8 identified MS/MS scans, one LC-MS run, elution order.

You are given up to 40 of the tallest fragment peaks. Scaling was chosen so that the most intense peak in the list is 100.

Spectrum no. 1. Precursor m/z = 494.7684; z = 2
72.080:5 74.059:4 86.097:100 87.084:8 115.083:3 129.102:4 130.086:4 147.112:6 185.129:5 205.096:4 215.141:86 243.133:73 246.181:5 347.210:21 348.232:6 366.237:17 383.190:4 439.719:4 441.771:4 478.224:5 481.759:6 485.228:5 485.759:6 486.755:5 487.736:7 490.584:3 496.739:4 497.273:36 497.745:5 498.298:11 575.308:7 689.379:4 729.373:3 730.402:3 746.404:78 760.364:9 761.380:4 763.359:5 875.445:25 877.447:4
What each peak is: 147.112: y1 | 246.181: y2 | 689.379: y6 | 746.404: y7 | 875.445: y8 | 243.133: b2 | 129.102: y1-H2O | 130.086: y1-NH3 | 729.373: y7-NH3 | 215.141: a2 | 485.759: parent-H2O++ | 72.080: imm. V | 74.059: imm. T | 86.097: imm. L/I
Plausible peptides:
#1 LEGNEVTVK | almost certain
Calculated mass: 987.5237 Da; Protein: Large ribosomal subunit protein uL6 (rplF, G4STK3); Measured neutral mass: 987.522 Da

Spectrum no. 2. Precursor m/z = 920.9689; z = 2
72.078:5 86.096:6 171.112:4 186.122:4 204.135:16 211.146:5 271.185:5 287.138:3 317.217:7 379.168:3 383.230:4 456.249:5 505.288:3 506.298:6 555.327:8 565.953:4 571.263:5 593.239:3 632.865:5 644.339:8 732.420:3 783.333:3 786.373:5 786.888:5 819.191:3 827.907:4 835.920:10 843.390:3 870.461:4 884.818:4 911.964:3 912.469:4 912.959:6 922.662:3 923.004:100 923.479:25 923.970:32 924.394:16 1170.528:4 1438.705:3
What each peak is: 204.135: y2 | 317.217: y3 | 732.420: y7 | 786.373: y15++ | 835.920: y16++ | 171.112: b2 | 456.249: b5 | 186.122: y2-H2O | 911.964: parent-H2O++ | 912.469: parent-NH3++ | 72.078: imm. V | 86.096: imm. L/I
Plausible peptides:
#1 AVVGEVSNSEHNLTSLGK | highly likely
Calculated mass: 1839.9327 Da; Protein: Large ribosomal subunit protein uL2 (rplB, G4STL5); Measured neutral mass: 1839.923 Da

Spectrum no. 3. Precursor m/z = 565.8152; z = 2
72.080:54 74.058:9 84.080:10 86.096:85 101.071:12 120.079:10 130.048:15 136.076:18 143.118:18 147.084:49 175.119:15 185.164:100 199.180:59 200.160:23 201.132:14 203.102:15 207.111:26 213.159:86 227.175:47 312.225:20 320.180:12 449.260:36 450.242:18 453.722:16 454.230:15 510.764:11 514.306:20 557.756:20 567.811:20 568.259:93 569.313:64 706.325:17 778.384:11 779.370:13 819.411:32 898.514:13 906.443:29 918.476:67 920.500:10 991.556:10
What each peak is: 706.325: y6 | 819.411: y7 | 918.476: y8 | 213.159: b2 | 312.225: b3 | 185.164: a2 | 72.080: imm. V | 84.080: imm. K-NH3 | 86.096: imm. L/I
Plausible peptides:
#1 VIVIDVSEEK | highly likely
Calculated mass: 1129.6231 Da; Protein: Peptide deformylase (def, G4SUE1); Measured neutral mass: 1129.616 Da

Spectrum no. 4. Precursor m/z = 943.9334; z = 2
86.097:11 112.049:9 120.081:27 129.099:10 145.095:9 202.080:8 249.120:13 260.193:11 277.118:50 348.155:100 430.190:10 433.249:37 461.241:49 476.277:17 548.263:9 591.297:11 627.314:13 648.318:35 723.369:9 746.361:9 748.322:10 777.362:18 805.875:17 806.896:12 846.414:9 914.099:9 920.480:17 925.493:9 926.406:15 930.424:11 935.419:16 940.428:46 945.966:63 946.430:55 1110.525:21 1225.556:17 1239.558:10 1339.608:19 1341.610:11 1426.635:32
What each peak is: 260.193: y2 | 476.277: y4 | 591.297: y5 | 648.318: y6 | 777.362: y7 | 940.428: y8 | 1225.556: y11 | 1339.608: y12 | 1426.635: y13 | 805.875: y15++ | 277.118: b2 | 348.155: b3 | 461.241: b4 | 548.263: b5 | 1110.525: b10 | 1239.558: b11 | 930.424: b9-NH3 | 249.120: a2 | 935.419: parent-NH3++ | 430.190: int LSND | 86.097: imm. L/I | 120.081: imm. F
Plausible peptides:
#1 FEALSNDGIYEGDSELK | almost certain
Calculated mass: 1885.8582 Da; Protein: Chaperone protein HtpG (htpG, G4SUC0); Measured neutral mass: 1885.852 Da

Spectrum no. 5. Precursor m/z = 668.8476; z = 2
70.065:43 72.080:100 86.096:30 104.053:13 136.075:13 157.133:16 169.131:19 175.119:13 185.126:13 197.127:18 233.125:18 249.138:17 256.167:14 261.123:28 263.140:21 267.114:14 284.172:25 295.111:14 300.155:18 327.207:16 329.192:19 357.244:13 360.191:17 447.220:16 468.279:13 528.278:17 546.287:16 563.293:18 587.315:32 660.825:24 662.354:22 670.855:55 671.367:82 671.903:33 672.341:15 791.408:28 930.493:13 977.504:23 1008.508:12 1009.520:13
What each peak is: 175.119: y1 | 329.192: y3 | 563.293: y5 | 662.354: y6 | 791.408: y7 | 977.504: y9 | 587.315: y11++ | 261.123: b2 | 360.191: b3 | 447.220: b4 | 546.287: b5 | 1008.508: b9 | 528.278: b5-H2O | 233.125: a2 | 197.127: int PV | 70.065: imm. P | 72.080: imm. V | 136.075: imm. Y | 1009.520: b9 isotope
Plausible peptides:
#1 YPVSVEVSFPGR | almost certain
Calculated mass: 1335.6823 Da; Protein: Copper-repressible polypeptide (corA, G4T0A5); Measured neutral mass: 1335.681 Da

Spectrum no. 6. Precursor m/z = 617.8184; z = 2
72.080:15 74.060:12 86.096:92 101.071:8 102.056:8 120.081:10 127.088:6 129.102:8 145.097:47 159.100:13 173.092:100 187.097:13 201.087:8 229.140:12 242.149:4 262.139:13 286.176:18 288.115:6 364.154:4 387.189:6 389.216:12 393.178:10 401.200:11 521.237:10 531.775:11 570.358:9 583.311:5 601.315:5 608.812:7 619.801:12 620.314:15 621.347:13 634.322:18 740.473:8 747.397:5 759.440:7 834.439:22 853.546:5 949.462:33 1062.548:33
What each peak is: 262.139: y2 | 393.178: y3 | 521.237: y4 | 634.322: y5 | 747.397: y6 | 834.439: y7 | 949.462: y8 | 1062.548: y9 | 531.775: y9++ | 173.092: b2 | 286.176: b3 | 401.200: b4 | 601.315: b6 | 129.102: y1-H2O | 583.311: b6-H2O | 74.060: a1 | 145.097: a2 | 608.812: parent-H2O++ | 242.149: int LQ | 387.189: int ALDS | 86.096: imm. L/I | 101.071: imm. Q
Plausible peptides:
#1 TALDSLLQMDK | almost certain
Calculated mass: 1233.6275 Da; Protein: Uncharacterized protein (MEALZ_3294, G4T4E8); Measured neutral mass: 1233.622 Da

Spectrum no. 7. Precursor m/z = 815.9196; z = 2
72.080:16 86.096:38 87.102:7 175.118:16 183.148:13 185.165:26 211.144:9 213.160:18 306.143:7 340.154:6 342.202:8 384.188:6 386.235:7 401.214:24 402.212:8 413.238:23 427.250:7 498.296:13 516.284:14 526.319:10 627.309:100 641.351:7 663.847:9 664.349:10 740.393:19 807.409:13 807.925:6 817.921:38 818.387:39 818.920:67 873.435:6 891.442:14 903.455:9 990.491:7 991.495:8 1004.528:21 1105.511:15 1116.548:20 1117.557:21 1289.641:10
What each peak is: 175.118: y1 | 401.214: y3 | 627.309: y5 | 740.393: y6 | 903.455: y7 | 990.491: y8 | 1105.511: y9 | 1289.641: y11 | 213.160: b2 | 342.202: b3 | 413.238: b4 | 526.319: b5 | 641.351: b6 | 891.442: b8 | 1004.528: b9 | 384.188: y3-NH3 | 873.435: b8-H2O | 185.165: a2 | 807.409: parent-NH3++ | 183.148: int IP-CO | 211.144: int IP | 72.080: imm. V | 86.096: imm. L/I | 991.495: y8 isotope
Plausible peptides:
#1 LVEALDSYIPEPER | almost certain
Calculated mass: 1629.8250 Da; Protein: Elongation factor Tu (tufB, G4STM9); Measured neutral mass: 1629.825 Da

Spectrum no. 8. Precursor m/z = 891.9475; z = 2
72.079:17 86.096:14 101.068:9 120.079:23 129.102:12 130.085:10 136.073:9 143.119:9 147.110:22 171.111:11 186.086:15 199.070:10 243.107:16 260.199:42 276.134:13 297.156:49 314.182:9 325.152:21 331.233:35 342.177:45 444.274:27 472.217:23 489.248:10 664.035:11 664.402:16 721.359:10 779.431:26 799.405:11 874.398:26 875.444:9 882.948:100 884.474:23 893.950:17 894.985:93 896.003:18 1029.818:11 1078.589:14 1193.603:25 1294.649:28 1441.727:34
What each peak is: 147.110: y1 | 260.199: y2 | 331.233: y3 | 664.402: y6 | 779.431: y7 | 1078.589: y10 | 1193.603: y11 | 1294.649: y12 | 1441.727: y13 | 721.359: y13++ | 799.405: y15++ | 186.086: b2 | 243.107: b3 | 342.177: b4 | 489.248: b5 | 129.102: y1-H2O | 130.085: y1-NH3 | 325.152: b4-NH3 | 472.217: b5-NH3 | 314.182: a4 | 882.948: parent-H2O++ | 72.079: imm. V | 86.096: imm. L/I | 120.079: imm. F | 136.073: imm. Y
Plausible peptides:
#1 QGGVFTDDAIDGYIALK | almost certain
Calculated mass: 1781.8836 Da; Protein: Glutamine synthetase (glnA, G4T2S0); Measured neutral mass: 1781.880 Da

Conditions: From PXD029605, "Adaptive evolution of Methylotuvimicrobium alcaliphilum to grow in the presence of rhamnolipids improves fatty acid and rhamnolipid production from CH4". Source species: Methylotuvimicrobium alcaliphilum 20Z. Batch cultures in 10 ml Pi medium (3% NaCl) under methane:air at 30°C; cells harvested at 24 and 48 h, stored at −80°C; whole-proteome digestion and LC-MS/MS per published protocol; label-free NSAF quantification. Sample conditions: material: cells; medium: Pi medium with methane. Protein cleavage by trypsin. These spectra were measured on 6550 iFunnel Q-TOF LC/MS.